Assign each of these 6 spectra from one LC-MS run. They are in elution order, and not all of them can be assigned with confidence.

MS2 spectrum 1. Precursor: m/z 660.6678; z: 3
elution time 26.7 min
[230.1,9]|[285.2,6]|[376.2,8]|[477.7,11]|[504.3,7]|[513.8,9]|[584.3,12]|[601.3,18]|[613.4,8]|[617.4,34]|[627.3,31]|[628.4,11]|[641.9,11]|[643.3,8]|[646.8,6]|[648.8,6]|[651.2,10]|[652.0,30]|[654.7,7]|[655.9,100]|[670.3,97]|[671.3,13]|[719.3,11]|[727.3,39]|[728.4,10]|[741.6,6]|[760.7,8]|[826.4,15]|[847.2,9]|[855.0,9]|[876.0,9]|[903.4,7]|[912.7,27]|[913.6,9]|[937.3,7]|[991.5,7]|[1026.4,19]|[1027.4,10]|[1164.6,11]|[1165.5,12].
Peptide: (+229.16)-GPNGDAGRP(+15.99)GEPGLMGPR
Confidence in the match: highly likely, 90%
Could also be: none in contention
Explained intensity: 64% | Neutral mass: 1978.982 Da | Order not shown by the fragments: P2-D5, A6-R8, P9-E11, P12-L14
Fragment matches: 655.9 -> y13++ | 670.3 -> b5 | 727.3 -> y7 | 627.3 -> b11++ | 1026.4 -> y10 | 826.4 -> b15++ | 671.3 -> b5 isotope | 1165.5 -> y11-NH3 | 477.7 -> b8++ | 1164.6 -> y11-H2O | 728.4 -> y7 isotope | 1027.4 -> y10 isotope | 513.8 -> y10++ | 855.0 -> b16++ | 847.2 -> y17++ | 760.7 -> b14++ | 654.7 -> precursor-H2O+++ | 903.4 -> b17++ | 937.3 -> b8-NH3 | 646.8 -> y13-H2O++

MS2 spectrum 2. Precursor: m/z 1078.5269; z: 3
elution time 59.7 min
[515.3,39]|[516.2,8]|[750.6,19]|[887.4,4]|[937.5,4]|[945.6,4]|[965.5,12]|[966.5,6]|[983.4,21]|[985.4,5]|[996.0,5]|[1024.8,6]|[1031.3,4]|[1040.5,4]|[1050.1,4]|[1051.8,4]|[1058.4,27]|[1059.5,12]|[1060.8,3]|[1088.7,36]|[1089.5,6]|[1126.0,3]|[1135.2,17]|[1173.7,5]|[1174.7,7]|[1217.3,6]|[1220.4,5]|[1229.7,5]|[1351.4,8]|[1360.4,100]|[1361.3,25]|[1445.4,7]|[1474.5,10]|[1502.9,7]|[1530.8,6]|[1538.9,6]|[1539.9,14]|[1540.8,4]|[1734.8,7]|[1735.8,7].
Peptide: (+229.16)-GP(+15.99)P(+15.99)GPQGLP(+15.99)GLAGTAGEP(+15.99)GRDGNP(+15.99)GSDGLP(+15.99)GR
Confidence in the match: less likely, 25%
Could also be: (+229.16)-GPP(+15.99)GP(+15.99)QGLP(+15.99)GLAGTAGEP(+15.99)GRDGNP(+15.99)GSDGLP(+15.99)GR, less likely, 10%
Positional isomers that this scan does not fully resolve.
Neutral mass: 3232.559 Da
Fragment matches (best match): 1360.4 -> b27++ | 515.3 -> y5 | 1088.7 -> b21++ | 1058.4 -> y11 | 983.4 -> y10-H2O or y31+++ | 750.6 -> y15++ | 1135.2 -> y24++ | 1059.5 -> y11 isotope | 965.5 -> b8 | 1474.5 -> y31++ | 516.2 -> y5 isotope | 1734.8 -> b17 | 1445.4 -> b29++ | 1735.8 -> b17 isotope | 966.5 -> b8 isotope | 1050.1 -> y22++ | 945.6 -> y30+++ | 1040.5 -> y11-H2O | 887.4 -> y9 | 937.5 -> a8 | 1126.0 -> y24-H2O++

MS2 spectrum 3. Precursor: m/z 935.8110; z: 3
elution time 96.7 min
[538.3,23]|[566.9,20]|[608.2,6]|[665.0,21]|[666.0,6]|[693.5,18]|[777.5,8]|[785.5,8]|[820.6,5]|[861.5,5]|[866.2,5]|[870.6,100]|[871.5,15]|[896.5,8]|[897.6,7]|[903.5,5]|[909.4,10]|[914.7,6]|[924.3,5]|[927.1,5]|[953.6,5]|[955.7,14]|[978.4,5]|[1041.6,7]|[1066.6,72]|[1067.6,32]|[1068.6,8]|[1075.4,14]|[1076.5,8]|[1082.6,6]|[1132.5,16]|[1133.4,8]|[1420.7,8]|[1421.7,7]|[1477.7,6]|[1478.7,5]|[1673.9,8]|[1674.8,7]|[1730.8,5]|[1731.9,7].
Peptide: (+229.16)-DGLQGPVGLP(+15.99)GP(+15.99)AGPVGP(+15.99)P(+15.99)GEDGDK(+229.16)
Confidence in the match: about even, 40%
Could also be: none in contention
Neutral mass: 2804.411 Da
Fragment matches: 870.6 -> y16++ | 1066.6 -> b9 | 1067.6 -> b9 isotope | 538.3 -> y8++ | 665.0 -> y11++ | 566.9 -> y9++ | 693.5 -> y12++ | 1132.5 -> y9 | 1075.4 -> y8 | 955.7 -> y18++ | 1420.7 -> b13 | 896.5 -> b7 | 1076.5 -> y8 isotope | 1673.9 -> b16 | 1133.4 -> y9 isotope | 785.5 -> y14++ | 1674.8 -> b16 isotope | 1421.7 -> b13 isotope | 1477.7 -> b14 | 861.5 -> y16-H2O++ | 953.6 -> b8 | 1478.7 -> b14 isotope | 866.2 -> b17++ | 1730.8 -> b17 | 927.1 -> y17++

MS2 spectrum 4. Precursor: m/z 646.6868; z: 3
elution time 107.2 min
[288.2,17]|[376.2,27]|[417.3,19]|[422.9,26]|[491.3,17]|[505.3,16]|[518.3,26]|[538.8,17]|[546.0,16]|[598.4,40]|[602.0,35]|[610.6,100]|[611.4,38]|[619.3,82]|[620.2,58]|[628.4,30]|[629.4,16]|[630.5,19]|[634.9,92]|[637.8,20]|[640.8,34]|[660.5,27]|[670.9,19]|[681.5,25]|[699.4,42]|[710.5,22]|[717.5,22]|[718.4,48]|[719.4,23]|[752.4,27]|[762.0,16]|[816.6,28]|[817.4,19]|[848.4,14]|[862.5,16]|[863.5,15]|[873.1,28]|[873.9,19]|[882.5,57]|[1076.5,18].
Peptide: (+229.16)-VAVVTYNN(+0.98)EVTTEIR
Confidence in the match: about even, 40%
Could also be: (+229.16)-VAVVTYN(+0.98)NEVTTEIR, about even, 40%
Positional isomers that this scan does not fully resolve.
Neutral mass: 1937.039 Da
Fragment matches (best match): 610.6 -> b9++ | 619.3 -> y5 | 882.5 -> b14++ | 718.4 -> y6 | 699.4 -> b5 | 598.4 -> b4 | 602.0 -> b9-H2O++ | 640.8 -> precursor-H2O+++ | 752.4 -> b12-H2O++ | 660.5 -> b10++ | 518.3 -> y4 | 681.5 -> b5-H2O | 719.4 -> y6 isotope | 670.9 -> y11++ | 417.3 -> y3 | 1076.5 -> y9 | 288.2 -> y2 | 538.8 -> y9++ | 862.5 -> b6

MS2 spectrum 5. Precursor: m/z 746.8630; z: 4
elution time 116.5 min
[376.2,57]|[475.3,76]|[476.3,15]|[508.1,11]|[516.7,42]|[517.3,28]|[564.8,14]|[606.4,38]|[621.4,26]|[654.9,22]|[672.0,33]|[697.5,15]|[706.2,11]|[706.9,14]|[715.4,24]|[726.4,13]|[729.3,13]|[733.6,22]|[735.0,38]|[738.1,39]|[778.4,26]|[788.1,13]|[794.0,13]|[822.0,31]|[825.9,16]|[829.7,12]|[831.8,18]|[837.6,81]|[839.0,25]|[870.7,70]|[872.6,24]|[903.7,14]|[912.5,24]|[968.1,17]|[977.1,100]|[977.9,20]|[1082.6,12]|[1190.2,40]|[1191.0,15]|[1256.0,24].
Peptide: AYHEQLSVAEITSSC(+57.02)FEPNSQMVK(+229.16)
Confidence in the match: almost certain, 99%
Could also be: none in contention
Explained intensity: 64% | Neutral mass: 2983.423 Da | Order not shown by the fragments: A1-E10, P18-N19, S20-Q21
Fragment matches: 977.1 -> b17++ | 475.3 -> y2 | 376.2 -> y1 | 516.7 -> y7++ | 1190.2 -> b21++ | 735.0 -> y10++ | 606.4 -> y3 | 672.0 -> b12++ | 822.0 -> y12++ | 778.4 -> y11++ | 621.4 -> b11++ | 839.0 -> b15++ | 1256.0 -> b22++ | 912.5 -> b16++ | 715.4 -> b13++ | 872.6 -> y13++ | 654.9 -> y9++ | 968.1 -> b17-H2O++ | 476.3 -> y2 isotope | 564.8 -> b10++ | 903.7 -> b16-H2O++ | 1082.6 -> b19++ | 706.2 -> b13-H2O++

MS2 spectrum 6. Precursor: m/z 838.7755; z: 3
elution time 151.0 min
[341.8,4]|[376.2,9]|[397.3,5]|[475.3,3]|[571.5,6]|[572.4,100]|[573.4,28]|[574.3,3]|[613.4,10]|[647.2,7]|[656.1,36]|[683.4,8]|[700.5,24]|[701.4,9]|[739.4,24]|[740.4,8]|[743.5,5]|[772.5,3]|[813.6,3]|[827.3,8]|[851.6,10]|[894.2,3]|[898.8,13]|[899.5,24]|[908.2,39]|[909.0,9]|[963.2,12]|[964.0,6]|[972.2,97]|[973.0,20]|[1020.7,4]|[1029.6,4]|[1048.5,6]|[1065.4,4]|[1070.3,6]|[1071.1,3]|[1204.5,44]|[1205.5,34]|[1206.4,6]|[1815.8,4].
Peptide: DNDFIYHEAVPALDTLQPVK(+229.16)
Confidence in the match: highly likely, 90%
Could also be: none in contention
Explained intensity: 75% | Neutral mass: 2513.305 Da | Order not shown by the fragments: D1-V10, P11-L13, D14-T15
Fragment matches: 572.4 -> y3 | 972.2 -> b17++ | 1204.5 -> b10 | 908.2 -> b16++ | 656.1 -> y10++ | 1205.5 -> b10 isotope | 573.4 -> y3 isotope | 700.5 -> y4 | 898.8 -> b16-H2O++ | 963.2 -> b17-H2O++ | 851.6 -> b15++ | 701.4 -> y4 isotope | 376.2 -> y1 | 683.4 -> y4-NH3 | 1070.3 -> b19++ | 743.5 -> b13++ | 1029.6 -> y7 | 1020.7 -> b18++ | 475.3 -> y2 | 813.6 -> y5

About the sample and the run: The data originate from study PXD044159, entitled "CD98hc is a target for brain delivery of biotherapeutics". Organism: Homo sapiens. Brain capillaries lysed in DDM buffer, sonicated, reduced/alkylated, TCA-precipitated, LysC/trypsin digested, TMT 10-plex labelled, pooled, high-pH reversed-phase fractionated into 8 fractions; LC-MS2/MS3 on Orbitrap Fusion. The peptides result from digestion with trypsin. Acquired on Orbitrap Fusion with CID. Expect fragment mass errors of up to 0.5 m/z.